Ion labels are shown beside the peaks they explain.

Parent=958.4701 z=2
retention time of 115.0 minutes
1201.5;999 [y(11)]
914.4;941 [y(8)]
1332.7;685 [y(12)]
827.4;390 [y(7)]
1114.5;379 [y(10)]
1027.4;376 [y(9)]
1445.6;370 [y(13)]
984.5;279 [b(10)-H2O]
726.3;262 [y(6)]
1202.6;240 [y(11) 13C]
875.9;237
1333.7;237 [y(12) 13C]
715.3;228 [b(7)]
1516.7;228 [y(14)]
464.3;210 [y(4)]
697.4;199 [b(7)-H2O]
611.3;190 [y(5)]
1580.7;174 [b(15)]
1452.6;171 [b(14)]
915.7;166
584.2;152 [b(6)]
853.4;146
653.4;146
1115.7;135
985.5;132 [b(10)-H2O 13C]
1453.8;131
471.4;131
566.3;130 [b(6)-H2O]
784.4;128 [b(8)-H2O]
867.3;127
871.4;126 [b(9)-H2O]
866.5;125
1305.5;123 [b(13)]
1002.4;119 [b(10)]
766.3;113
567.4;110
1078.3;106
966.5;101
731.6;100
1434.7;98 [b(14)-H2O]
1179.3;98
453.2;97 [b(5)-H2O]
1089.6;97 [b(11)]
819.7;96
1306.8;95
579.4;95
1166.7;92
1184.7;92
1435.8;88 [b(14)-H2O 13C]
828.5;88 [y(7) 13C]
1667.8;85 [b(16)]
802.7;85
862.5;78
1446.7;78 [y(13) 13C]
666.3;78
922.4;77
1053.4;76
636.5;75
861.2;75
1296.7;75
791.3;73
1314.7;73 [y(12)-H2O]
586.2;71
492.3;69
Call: TGIQALMSSLSTDFKSTE
ID confidence: very high, 99%
Chemical formula: C81H134N20O31S; Precursor error: +0.6 ppm; Explained intensity: 71%; Bond coverage: 13 of 17; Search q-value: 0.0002; Source protein: Probable proteasome subunit alpha type-1 (SPBC646.16, O94517); Location: 196-213; Protein's organism: Schizosaccharomyces pombe

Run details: Sample: Schizosaccharomyces pombe OY26. The sample: strain: oy26; material: whole cell lysate; extract: in-gel digest with GluC. The digest was prepared with Glu-C. Fragmentation by CID; spectra measured on LTQ Orbitrap Elite. Expect fragment mass errors of up to 0.5 m/z.